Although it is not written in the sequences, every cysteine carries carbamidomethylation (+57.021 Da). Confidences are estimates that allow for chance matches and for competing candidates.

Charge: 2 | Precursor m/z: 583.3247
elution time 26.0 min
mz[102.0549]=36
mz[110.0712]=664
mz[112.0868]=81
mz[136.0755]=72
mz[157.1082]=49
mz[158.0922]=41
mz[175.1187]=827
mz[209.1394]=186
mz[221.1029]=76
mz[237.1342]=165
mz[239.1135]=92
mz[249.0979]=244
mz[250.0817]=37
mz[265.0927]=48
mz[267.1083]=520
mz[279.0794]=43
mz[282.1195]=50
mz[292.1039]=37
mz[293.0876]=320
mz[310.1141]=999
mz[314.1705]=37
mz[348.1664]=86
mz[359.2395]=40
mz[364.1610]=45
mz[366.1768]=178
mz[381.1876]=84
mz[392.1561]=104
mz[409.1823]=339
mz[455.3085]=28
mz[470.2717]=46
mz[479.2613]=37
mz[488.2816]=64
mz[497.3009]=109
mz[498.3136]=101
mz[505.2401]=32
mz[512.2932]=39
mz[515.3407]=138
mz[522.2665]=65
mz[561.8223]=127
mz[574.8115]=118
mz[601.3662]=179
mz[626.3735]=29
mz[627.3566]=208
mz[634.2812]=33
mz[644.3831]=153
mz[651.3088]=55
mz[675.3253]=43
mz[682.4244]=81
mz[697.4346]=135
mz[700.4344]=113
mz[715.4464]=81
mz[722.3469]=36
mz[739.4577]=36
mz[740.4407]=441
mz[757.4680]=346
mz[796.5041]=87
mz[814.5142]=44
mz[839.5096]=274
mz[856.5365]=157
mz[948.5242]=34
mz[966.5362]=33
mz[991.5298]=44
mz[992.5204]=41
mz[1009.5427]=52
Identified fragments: 102.0549 imm E, 110.0712 imm H, 112.0868 imm R-NH3, 157.1082 y1-H2O, 158.0922 y1-NH3, 175.1187 y1, 209.1394 int. HV-CO, 237.1342 int. HV, 282.1195 a2, 292.1039 b2-H2O, 310.1141 b2, 314.1705 int. IEA, 381.1876 a3, 409.1823 b3, 470.2717 int. EALR, 479.2613 int. HVIE, 497.3009 y8²⁺, 498.3136 y4-NH3, 515.3407 y4, 522.2665 b4, 574.8115 prec-NH3²⁺, 626.3735 y5-H2O, 627.3566 y5-NH3, 644.3831 y5, 651.3088 b5, 722.3469 b6, 739.4577 y6-H2O, 740.4407 y6-NH3, 757.4680 y6, 839.5096 y7-NH3, 856.5365 y7, 991.5298 b8
First choice: (+43.01)-EHVIEALRR
Posterior probability: 99%
Error: -1.3 ppm
Matched intensity: 66%
Bonds covered: 7 of 8
Neutral mass: 1164.635 Da
Order taken from the database: L7-R8

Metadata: The origin of the sample is Homo sapiens. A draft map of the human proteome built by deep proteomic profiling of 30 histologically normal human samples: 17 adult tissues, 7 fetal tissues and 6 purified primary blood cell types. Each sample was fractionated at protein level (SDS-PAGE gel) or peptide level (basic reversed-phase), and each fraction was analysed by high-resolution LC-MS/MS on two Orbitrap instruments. Experimental condition: clinical group: histologically normal; time: adult; material: CD4+ T cells; extract: basic reversed-phase peptide fractionation; method: basic reversed-phase fractionation, LTQ Orbitrap Velos; fraction: 06. Fragmentation technique: HCD.